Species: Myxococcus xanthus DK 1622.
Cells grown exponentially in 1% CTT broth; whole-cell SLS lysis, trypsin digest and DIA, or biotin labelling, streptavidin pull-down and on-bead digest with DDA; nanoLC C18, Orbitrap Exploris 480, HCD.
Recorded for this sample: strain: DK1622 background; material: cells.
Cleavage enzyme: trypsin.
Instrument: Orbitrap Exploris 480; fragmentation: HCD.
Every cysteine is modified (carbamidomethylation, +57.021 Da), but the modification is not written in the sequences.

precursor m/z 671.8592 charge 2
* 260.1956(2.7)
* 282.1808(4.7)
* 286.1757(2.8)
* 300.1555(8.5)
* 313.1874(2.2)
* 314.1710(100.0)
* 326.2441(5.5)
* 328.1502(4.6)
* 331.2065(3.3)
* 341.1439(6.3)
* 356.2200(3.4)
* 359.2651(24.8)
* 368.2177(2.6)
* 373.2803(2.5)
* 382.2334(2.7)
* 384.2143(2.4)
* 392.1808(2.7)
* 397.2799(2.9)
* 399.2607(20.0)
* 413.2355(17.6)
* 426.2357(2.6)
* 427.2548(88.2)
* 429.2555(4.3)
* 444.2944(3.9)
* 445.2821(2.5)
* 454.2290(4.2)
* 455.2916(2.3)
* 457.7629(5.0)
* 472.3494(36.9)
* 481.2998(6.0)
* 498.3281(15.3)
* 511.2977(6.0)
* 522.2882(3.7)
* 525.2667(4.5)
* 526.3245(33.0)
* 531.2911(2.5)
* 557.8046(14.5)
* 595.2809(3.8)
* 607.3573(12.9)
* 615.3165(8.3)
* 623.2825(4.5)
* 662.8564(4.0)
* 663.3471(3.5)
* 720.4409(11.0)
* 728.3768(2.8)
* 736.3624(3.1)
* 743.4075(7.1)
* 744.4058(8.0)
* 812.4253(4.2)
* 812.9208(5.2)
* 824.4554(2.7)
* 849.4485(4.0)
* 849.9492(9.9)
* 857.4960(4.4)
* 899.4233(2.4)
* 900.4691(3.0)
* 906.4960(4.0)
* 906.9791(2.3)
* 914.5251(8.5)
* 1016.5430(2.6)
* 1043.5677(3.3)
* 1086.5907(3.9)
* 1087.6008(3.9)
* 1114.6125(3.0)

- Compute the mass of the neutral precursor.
  1341.704 Da, where the mass equals 2 times (m/z − 1.00728).

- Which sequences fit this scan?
  LDAEGHLYLVGR
Confidence: very strong, 99%

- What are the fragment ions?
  {"y3 +VGR": 331.21, "y4 +L": 444.29, "y5 +Y": 607.36, "y6 +L": 720.44, "y7 +H": 857.50, "y7++": 429.26, "y8 +G": 914.53, "y8++": 457.76, "y9 +E": 1043.57, "y9++": 522.29, "y10 +A": 1114.61, "y10++": 557.80, "y11++ +D": 615.32, "b3 +LDA": 300.16, "b6 +EGH": 623.28, "b7 +L": 736.36, "b8 +Y": 899.42, "a6": 595.28, "prec-H2O++": 662.86, "prec-NH3++": 663.35}